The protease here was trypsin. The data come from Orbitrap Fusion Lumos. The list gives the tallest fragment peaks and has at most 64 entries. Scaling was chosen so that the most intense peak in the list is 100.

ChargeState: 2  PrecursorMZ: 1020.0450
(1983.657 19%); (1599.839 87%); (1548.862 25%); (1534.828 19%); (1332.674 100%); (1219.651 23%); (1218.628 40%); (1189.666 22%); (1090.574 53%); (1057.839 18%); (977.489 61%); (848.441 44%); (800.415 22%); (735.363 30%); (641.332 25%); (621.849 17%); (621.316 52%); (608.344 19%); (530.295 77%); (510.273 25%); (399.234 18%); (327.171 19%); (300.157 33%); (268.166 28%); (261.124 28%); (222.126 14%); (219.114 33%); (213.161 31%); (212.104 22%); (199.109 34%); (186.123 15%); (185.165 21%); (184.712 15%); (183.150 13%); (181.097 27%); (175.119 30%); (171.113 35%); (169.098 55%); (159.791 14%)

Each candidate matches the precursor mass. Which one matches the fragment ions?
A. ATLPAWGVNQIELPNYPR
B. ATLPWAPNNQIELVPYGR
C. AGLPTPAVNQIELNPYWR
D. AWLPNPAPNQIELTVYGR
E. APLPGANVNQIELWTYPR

The answer is C.

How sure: confident, 99%
Ion assignments:
  169.098 int(PA)
  171.113 int(GL)
  175.119 y(1)+
  181.097 int(PT-H2O)
  199.109 int(PT)
  212.104 int(NP)
  261.124 int(PY)
  268.166 int(GLP)
  608.344 b(7)+
  621.316 y(4)+
  735.363 y(5)+
  800.415 y(13)++
  848.441 y(6)+
  977.489 y(7)+
  1090.574 y(8)+
  1218.628 y(9)+
  1332.674 y(10)+
  1599.839 y(13)+